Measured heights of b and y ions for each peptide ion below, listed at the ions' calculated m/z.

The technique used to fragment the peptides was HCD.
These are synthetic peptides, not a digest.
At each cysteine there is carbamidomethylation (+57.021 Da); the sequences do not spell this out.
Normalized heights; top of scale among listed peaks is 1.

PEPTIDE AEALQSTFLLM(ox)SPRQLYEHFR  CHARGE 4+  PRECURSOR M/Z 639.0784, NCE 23
175.12|0.015(y1) 201.09|1.000(b2) 230.13|0.020(y3++) 272.12|0.974(b3) 322.19|0.013(y2) 376.18|0.012(y5++) 385.21|0.301(b4) 415.89|0.008(y9+++) 444.90|0.012(y10+++) 459.25|0.042(y3)
493.91|0.041(y11+++) 513.27|0.133(b5) 531.60|0.114(y12+++) 569.30|0.132(y13+++) 588.29|0.047(y4) 600.30|0.047(b6) 618.32|0.354(y14+++) 623.33|0.133(y9++) 652.00|0.245(y15+++) 666.84|0.253(y10++)
681.02|0.638(y16+++) 701.35|0.032(b7) 723.70|0.706(y17+++) 740.36|0.494(y11++) 751.35|0.040(y5) 761.40|0.287(y18+++) 781.41|0.008(b14++) 785.08|0.439(y19+++) 796.90|0.663(y12++) 828.09|0.013(y20+++)
845.44|0.033(b15++) 848.41|0.039(b8) 853.45|0.486(y13++) 864.44|0.011(y6) 901.98|0.014(b16++) 926.98|0.378(y14++) 961.50|0.027(b9) 977.50|0.159(y15++) 1021.02|0.369(y16++) 1074.58|0.008(b10)
1085.05|0.073(y17++)

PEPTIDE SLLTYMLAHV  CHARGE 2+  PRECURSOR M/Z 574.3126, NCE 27
118.09|0.191(y1) 201.12|0.965(b2) 255.15|0.253(y2) 314.21|0.252(b3) 326.18|0.166(y3) 367.19|0.033(y6++) 415.26|0.096(b4) 439.27|0.147(y4) 474.25|0.111(y8++) 570.31|0.279(y5)
733.37|0.605(y6) 834.42|1.000(y7) 947.50|0.802(y8)

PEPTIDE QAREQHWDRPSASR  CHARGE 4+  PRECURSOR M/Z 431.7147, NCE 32
175.12|0.071(y1) 259.14|0.044(y5++) 262.15|0.034(y2) 307.16|0.006(b5++) 333.19|0.053(y3) 337.19|0.236(y6++) 356.20|0.018(b3) 371.18|0.120(y9+++) 375.69|0.019(b6++) 394.70|0.254(y7++)
403.20|0.013(b9+++) 420.22|0.101(y4) 456.88|0.011(y11+++) 485.25|0.130(b4) 487.74|1.000(y8++) 488.24|0.464(b12+++) 508.92|0.053(y12+++) 517.27|0.212(y5) 526.24|0.012(b8++) 532.60|0.192(y13+++)
556.27|0.212(y9++) 604.29|0.006(b9++) 613.31|0.119(b5) 620.30|0.016(y10++) 684.82|0.020(y11++) 750.36|0.028(b6) 1051.47|0.007(b8)

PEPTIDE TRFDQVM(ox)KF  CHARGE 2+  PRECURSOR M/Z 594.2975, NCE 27
166.09|0.075(y1) 258.16|0.051(b2) 294.18|0.460(y2) 324.66|0.023(b5++) 374.19|0.076(b6++) 405.22|0.015(b3) 441.22|0.192(y3) 447.71|0.082(b7++) 511.76|0.125(b8++) 520.25|0.345(b4)
540.29|0.075(y4) 543.77|0.009(y8++) 648.31|0.290(b5) 668.34|0.115(y5) 747.38|0.692(b6) 783.37|0.013(y6) 894.41|1.000(b7) 930.44|0.036(y7) 1022.51|0.053(b8)

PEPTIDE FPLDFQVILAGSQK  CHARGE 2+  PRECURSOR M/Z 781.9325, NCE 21
147.11|0.105(y1) 245.13|0.291(b2) 275.17|0.037(y2) 358.21|0.203(b3) 362.20|0.119(y3) 419.22|0.409(y4) 473.24|0.519(b4) 490.26|0.388(y5) 603.35|0.387(y6) 620.31|0.191(b5)
659.87|0.122(y12++) 708.40|1.000(y13++) 716.43|0.486(y7) 748.37|0.227(b6) 815.50|0.401(y8) 847.43|0.273(b7) 943.56|0.330(y9) 960.52|0.248(b8) 1073.60|0.166(b9) 1090.63|0.390(y10)
1144.64|0.167(b10) 1205.65|0.436(y11) 1318.74|0.330(y12)

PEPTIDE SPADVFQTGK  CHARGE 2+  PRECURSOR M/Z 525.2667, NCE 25
147.11|0.022(y1) 185.09|0.296(b2) 204.13|0.054(y2) 256.13|0.159(b3) 305.18|0.111(y3) 340.19|0.009(y6++) 371.16|0.181(b4) 433.24|0.091(y4) 470.22|0.131(b5) 481.75|1.000(y9++)
580.31|0.352(y5) 617.29|0.031(b6) 679.38|0.238(y6) 745.35|0.032(b7) 794.40|0.421(y7) 846.40|0.027(b8) 865.44|0.647(y8) 903.42|0.010(b9) 962.49|0.032(y9)

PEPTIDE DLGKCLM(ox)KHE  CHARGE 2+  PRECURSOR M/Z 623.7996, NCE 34
148.06|0.259(y1) 229.12|0.205(b2) 285.12|1.000(y2) 286.14|0.042(b3) 413.21|0.161(y3) 414.23|0.062(b4) 417.19|0.037(y6++) 481.23|0.131(y7++) 481.74|0.050(b8++) 509.74|0.571(y8++)
550.27|0.138(b9++) 560.25|0.108(y4) 566.29|0.502(y9++) 574.27|0.162(b5) 673.33|0.114(y5) 687.35|0.084(b6) 833.36|0.320(y6) 834.38|0.125(b7) 961.46|0.030(y7) 962.48|0.096(b8)
1018.48|0.169(y8)

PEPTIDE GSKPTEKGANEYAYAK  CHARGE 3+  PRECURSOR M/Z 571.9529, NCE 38
145.06|0.118(b2) 147.11|1.000(y1) 218.15|0.665(y2) 381.21|0.427(y3) 452.25|0.396(y4) 557.78|0.225(y10++) 615.31|0.351(y5) 622.30|0.163(y11++) 672.83|0.155(y12++) 721.35|0.625(y13++)
744.36|0.218(y6) 858.40|0.236(y7) 929.44|0.134(y8) 986.46|0.602(y9) 1114.55|0.264(y10)

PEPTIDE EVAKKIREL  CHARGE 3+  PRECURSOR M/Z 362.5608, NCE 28
132.10|0.050(y1) 209.13|0.006(y3++) 229.12|0.020(b2) 261.14|0.003(y2) 265.67|0.026(y4++) 300.16|0.002(b3) 329.72|0.143(y5++) 335.22|0.007(b6++) 393.76|0.404(y6++) 413.27|0.091(b7++)
417.25|0.518(y3) 429.28|1.000(y7++) 477.79|0.791(b8++) 478.82|0.187(y8++) 530.33|0.544(y4) 658.42|0.570(y5) 786.52|0.033(y6) 857.56|0.007(y7)